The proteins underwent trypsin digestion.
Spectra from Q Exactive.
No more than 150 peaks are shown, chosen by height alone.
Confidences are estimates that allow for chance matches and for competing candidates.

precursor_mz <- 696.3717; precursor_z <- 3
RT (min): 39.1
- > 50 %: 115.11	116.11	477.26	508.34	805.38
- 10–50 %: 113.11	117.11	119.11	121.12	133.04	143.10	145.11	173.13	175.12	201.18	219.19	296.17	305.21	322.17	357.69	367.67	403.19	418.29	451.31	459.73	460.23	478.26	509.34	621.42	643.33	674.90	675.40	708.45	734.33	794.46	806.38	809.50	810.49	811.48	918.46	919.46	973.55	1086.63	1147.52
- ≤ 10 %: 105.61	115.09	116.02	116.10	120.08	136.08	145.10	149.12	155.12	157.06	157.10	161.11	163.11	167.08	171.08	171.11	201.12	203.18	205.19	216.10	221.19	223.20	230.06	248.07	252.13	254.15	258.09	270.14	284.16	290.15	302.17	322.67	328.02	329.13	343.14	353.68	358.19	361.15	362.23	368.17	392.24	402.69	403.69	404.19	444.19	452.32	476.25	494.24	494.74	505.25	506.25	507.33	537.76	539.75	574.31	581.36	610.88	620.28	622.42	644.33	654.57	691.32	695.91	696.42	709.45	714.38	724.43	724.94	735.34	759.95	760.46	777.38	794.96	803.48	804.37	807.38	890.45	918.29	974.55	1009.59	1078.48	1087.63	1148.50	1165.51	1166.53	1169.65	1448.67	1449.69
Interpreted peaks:
* 113.11 = reporter ion
* 115.11 = reporter ion
* 116.10 = reporter ion
* 116.11 = reporter ion
* 117.11 = reporter ion
* 119.11 = reporter ion
* 121.12 = reporter ion
* 133.04 = immonium C(cam)
* 171.11 = internal-IG
* 173.13 = internal-SL-CO
* 201.12 = internal-SL
* 230.06 = internal-C[Carbamidomethyl]S-H2O
* 248.07 = internal-C[Carbamidomethyl]S
* 258.09 = internal-PC[Carbamidomethyl]
* 284.16 = internal-SLT-H2O
* 302.17 = internal-SLT
* 329.13 = internal-PC[Carbamidomethyl]A
* 343.14 = internal-LC[Carbamidomethyl]S-H2O
* 361.15 = internal-LC[Carbamidomethyl]S
* 362.23 = b1
* 451.31 = y1
* 452.32 = y1 isotope
* 477.26 = b2
* 478.26 = b2 isotope
* 508.34 = y2
* 509.34 = y2 isotope
* 574.31 = b3
* 621.42 = y3
* 622.42 = y3 isotope
* 708.45 = y4
* 709.45 = y4 isotope
* 734.33 = b4
* 777.38 = a5
* 805.38 = b5
* 806.38 = b5 isotope
* 807.38 = b5 2nd isotope
* 809.50 = y5
* 918.46 = b6
* 919.46 = b6 isotope
* 1078.48 = b7
* 1147.52 = b8-H2O
* 1165.51 = b8
* 1169.65 = y8
* 1448.67 = b11-H2O
* 1449.69 = b11-H2O isotope
Possible peptides:
1) [iTRAQ8plex]-GDPC[Carbamidomethyl]ALC[Carbamidomethyl]SLTSIGK[iTRAQ8plex] (99%)
Modifications: an iTRAQ 8-plex tag on the N-terminus, carbamidomethylation on C4, carbamidomethylation on C7 and an iTRAQ 8-plex tag on K14; Matched intensity: 59%; Bond coverage: 13 of 13; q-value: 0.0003; Taxon: Ctenopharyngodon idella; Order not fixed by the main ion series: none